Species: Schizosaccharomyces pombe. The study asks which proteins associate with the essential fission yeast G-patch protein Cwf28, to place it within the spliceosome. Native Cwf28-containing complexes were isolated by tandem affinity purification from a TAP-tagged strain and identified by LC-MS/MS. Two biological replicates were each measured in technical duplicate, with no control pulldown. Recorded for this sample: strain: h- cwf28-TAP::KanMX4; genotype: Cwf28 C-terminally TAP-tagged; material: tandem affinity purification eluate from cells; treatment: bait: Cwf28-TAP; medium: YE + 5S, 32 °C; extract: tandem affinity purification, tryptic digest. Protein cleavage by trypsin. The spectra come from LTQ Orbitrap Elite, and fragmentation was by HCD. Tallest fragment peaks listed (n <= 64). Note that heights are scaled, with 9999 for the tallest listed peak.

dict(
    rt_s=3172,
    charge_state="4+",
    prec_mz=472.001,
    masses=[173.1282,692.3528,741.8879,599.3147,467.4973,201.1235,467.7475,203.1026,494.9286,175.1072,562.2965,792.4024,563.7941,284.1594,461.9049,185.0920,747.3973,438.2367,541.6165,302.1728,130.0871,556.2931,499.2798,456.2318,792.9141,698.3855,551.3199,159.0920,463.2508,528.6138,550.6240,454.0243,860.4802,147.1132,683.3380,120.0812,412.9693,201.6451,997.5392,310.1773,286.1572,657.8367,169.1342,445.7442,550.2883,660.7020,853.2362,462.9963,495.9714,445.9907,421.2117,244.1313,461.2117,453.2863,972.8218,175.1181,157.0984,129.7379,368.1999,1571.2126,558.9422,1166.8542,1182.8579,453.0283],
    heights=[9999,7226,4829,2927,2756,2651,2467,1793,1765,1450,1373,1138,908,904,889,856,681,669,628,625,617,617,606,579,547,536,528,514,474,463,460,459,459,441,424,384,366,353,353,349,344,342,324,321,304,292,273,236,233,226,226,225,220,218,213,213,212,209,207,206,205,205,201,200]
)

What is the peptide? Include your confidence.
SLTTVWAEHLSEEVKR - high

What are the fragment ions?
- imm(W), 159.0920
- a2+, 173.1282
- internal-TT-CO, 175.1072
- y1+, 175.1181
- internal-TT-H2O, 185.0920
- b2+, 201.1235
- y3++, 201.6451
- internal-TT, 203.1026
- b3-H2O+, 284.1594
- internal-VW, 286.1572
- b3+, 302.1728
- y11+++, 461.9049
- p-H2O++++, 467.4973
- p-NH3++++, 467.7475
- y12+++, 494.9286
- y8++, 499.2798
- y13+++, 528.6138
- y14+++, 562.2965
- y9++, 563.7941
- y10++, 599.3147
- y11-H2O++, 683.3380
- y11++, 692.3528
- y12++, 741.8879
- y6+, 747.3973
- y13++, 792.4024
- y7+, 860.4802
- y8+, 997.5392

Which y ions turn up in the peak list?
y1, y3, y6, y7, y8, y9, y10, y11, y12, y13 and y14.